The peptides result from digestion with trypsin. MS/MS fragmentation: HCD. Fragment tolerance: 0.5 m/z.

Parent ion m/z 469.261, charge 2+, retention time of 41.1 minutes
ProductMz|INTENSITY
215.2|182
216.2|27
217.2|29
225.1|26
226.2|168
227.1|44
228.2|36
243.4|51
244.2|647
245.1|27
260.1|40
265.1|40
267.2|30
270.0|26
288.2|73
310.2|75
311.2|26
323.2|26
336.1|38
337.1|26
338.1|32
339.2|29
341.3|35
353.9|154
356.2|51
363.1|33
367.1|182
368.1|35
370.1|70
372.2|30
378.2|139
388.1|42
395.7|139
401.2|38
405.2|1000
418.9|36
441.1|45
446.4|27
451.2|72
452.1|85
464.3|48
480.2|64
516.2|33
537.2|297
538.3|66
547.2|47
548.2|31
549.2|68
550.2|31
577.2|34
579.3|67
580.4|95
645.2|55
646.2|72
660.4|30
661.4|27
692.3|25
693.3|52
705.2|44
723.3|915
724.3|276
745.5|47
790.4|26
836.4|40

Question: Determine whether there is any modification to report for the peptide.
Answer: None to report.

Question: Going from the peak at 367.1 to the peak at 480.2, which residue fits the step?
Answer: The separation is 113.1, consistent with leucine or isoleucine (L/I) at residue mass 113.1.

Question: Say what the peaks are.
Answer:
310.2	y(2) +YK
367.1	y(3) +G
480.2	y(4) +I
537.2	y(5) +G
723.3	y(6) +W
836.4	y(7) +L
215.2	b(2) +TL
401.2	b(3) +W
368.1	y(3)+i
538.3	y(5)+i
724.3	y(6)+i

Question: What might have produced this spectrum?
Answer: {"TLWGIGYK": "99%"}

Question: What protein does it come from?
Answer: Uncharacterized transcriptional regulatory protein YcbL (ycbL, P42244), residues 215 to 222.

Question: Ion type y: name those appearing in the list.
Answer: y2, y3, y4, y5, y6 and y7.

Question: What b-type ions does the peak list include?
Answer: b2 and b3.